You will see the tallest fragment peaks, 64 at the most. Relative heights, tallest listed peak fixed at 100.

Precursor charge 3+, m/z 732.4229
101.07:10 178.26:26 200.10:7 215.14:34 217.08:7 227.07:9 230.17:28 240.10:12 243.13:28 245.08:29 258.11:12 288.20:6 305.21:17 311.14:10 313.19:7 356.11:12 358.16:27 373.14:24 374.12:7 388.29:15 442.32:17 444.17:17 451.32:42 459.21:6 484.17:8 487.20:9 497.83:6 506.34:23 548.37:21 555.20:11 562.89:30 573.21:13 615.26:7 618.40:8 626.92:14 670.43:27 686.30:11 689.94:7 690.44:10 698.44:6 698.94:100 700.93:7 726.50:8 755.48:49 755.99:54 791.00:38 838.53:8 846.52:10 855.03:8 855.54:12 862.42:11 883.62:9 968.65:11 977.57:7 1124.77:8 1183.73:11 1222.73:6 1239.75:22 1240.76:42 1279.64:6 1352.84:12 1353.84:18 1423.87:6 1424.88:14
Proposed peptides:
* IEDEQALGSQLQK[TMTpro]K[TMTpro] (confidence 0.99)
PTMs: a TMTpro tag on K13 and a TMTpro tag on K14
Chemical formula: C83[13C]14H165N21[15N]4O31
Backbone bonds with an ion: 12 of 13
Measured neutral mass: 2194.247 Da
Order not shown by the fragments: I1-E2
What each peak is: 451.32 is y1; 883.62 is y2; 442.32 is y2²⁺; 506.34 is y3²⁺; 1124.77 is y4; 562.89 is y4²⁺; 626.92 is y5²⁺; 670.43 is y6²⁺; 698.94 is y7²⁺; 755.48 is y8²⁺; 791.00 is y9²⁺; 855.03 is y10²⁺; 243.13 is b2; 358.16 is b3; 487.20 is b4; 615.26 is b5; 686.30 is b6; 497.83 is y3-NH3²⁺; 618.40 is y5-NH3²⁺; 689.94 is y7-H2O²⁺; 846.52 is y10-NH3²⁺; 215.14 is a2; 459.21 is a4; 200.10 is int QA; 217.08 is int ED-CO; 227.07 is int ED-H2O; 240.10 is int EQ-H2O; 245.08 is int ED; 258.11 is int EQ; 313.19 is int QAL; 356.11 is int EDE-H2O; 373.14 is int DEQ; 374.12 is int EDE; 444.17 is int DEQA; 101.07 is imm Q; 305.21 is tag ion; 690.44 is y7-H2O²⁺ 13C; 755.99 is y8²⁺ 13C

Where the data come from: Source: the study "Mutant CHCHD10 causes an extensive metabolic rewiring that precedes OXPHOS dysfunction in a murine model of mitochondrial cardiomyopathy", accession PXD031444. The specimen is from Mus musculus. Protease used: trypsin. Tandem mass spectra were obtained on Orbitrap Fusion Lumos by means of HCD fragmentation.